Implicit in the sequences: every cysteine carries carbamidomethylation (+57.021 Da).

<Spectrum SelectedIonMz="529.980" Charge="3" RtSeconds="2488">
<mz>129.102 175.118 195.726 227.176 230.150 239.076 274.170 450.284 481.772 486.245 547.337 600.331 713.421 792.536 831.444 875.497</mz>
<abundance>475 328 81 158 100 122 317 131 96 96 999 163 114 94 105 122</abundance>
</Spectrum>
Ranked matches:
  KTQEILSQLPFKR (0.99)
PTMs: none
Chemical formula: C72H122N20O20
Explained intensity: 69%
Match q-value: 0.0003
Source protein: Glutaredoxin-1 (Glrx, Q9ESH6)
Position in protein: 28-40
Peaks accounted for: 175.118: y1 | 227.176: internal-IL | 230.150: b2 | 274.170: y4^2 | 450.284: y3 | 547.337: y4 | 600.331: b5 | 713.421: b6 | 875.497: y7

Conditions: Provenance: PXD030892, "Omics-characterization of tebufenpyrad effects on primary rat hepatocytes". Source species: Rattus norvegicus. Experimental condition: treatment: vehicle (DMSO); dose: 0 µM (1% DMSO); time: 24 h. The digestion used trypsin. Acquisition instrument: Q Exactive.